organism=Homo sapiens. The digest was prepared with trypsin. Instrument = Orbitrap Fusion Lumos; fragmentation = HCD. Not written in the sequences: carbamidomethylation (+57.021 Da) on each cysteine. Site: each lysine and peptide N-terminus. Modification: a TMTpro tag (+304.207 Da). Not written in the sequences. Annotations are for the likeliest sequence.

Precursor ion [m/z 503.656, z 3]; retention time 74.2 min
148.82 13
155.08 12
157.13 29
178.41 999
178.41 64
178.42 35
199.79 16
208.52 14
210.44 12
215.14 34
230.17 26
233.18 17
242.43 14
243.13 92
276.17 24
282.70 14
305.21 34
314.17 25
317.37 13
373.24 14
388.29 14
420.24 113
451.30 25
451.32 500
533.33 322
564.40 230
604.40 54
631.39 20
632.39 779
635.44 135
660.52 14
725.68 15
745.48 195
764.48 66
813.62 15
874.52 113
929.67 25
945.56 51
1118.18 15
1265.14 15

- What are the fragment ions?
  451.32 y1 +K
564.40 y2 +L
282.70 y2++
635.44 y3 +A
764.48 y4 +E
420.24 b1 +D
533.33 b2 +L
632.39 b3 +V
745.48 b4 +I
874.52 b5 +E
945.56 b6 +A
604.40 a3
215.14 int(IE-CO)
243.13 int(IE)
314.17 int(IEA)
305.21 whole tag

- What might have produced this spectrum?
  DLVIEALK (prob. 99%)

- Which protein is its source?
  CTTNBP2 N-terminal-like protein (CTTNBP2NL, Q9P2B4), residues 26 to 33.